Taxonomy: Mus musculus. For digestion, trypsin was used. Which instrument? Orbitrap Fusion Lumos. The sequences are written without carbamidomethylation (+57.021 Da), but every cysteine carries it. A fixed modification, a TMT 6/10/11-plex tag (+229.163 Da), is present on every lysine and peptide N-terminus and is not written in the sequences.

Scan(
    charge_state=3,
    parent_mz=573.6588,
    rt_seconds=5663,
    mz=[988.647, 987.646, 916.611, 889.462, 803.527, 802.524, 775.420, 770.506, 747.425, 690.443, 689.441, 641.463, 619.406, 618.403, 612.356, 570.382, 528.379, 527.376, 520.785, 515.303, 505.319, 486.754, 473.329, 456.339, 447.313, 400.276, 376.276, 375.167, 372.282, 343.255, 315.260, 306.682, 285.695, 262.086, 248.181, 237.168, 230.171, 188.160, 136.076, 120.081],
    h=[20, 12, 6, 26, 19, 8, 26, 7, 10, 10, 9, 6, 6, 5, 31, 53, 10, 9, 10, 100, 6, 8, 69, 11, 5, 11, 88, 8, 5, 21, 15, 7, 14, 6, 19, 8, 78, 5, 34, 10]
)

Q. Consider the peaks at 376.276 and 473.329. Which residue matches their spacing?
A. That is a gap of 97.053, so it matches proline (P) (residue mass 97.053).

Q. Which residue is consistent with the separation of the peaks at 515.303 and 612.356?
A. That is a gap of 97.053, so it matches proline (P) (residue mass 97.053).

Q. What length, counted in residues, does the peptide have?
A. Peptide length = 11 residues.

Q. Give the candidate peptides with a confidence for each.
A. GLDPYNM(ox)LPPK (near certain)

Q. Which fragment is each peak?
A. y1 at 376.276, y2 at 473.329, y2^2 at 237.168, y3 at 570.382, y3^2 at 285.695, b2 at 400.276, b3 at 515.303, b4 at 612.356, b5 at 775.420, b6 at 889.462, a2 at 372.282, a5 at 747.425, NM(ox) internal at 262.086, PYN internal at 375.167, Imm-Y at 136.076, whole tag at 230.171

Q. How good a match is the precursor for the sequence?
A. The theoretical m/z is 573.6566, which gives an error of +3.9 ppm.

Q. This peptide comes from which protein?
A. Cytochrome c oxidase subunit 5B, mitochondrial (Cox5b, P19536), residues 57 to 67; the same sequence is also encoded elsewhere (other genes: 1).

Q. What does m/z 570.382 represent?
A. Ion y3 is the peak at m/z 570.382: the last 3 residues (PPK), charge 1+.

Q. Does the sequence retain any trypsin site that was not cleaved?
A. Missed sites: 0.